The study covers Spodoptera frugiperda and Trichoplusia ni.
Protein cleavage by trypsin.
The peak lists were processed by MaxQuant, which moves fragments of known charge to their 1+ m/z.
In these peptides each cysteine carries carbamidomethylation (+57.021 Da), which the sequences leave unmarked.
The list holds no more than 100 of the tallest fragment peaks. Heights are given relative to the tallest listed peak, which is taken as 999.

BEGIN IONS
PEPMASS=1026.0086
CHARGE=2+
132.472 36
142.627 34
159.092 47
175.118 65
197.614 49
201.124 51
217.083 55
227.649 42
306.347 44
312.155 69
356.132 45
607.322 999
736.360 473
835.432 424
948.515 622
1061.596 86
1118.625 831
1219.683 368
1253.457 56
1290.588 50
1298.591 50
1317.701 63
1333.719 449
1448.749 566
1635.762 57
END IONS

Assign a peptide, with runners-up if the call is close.
1. LSESWDNTGLLVEPYTAR: confident

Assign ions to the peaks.
607.322 -> y5 | 1118.625 -> y10 | 948.515 -> y8 | 1448.749 -> y13 | 736.360 -> y6 | 1333.719 -> y12 | 835.432 -> y7 | 1219.683 -> y11 | 1061.596 -> y9 | 312.155 -> b3-H2O | 175.118 -> y1 | 217.083 -> internal SE | 201.124 -> b2 | 159.092 -> W immonium

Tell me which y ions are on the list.
y1, y5, y6, y7, y8, y9, y10, y11, y12 and y13.

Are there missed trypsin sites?
None present.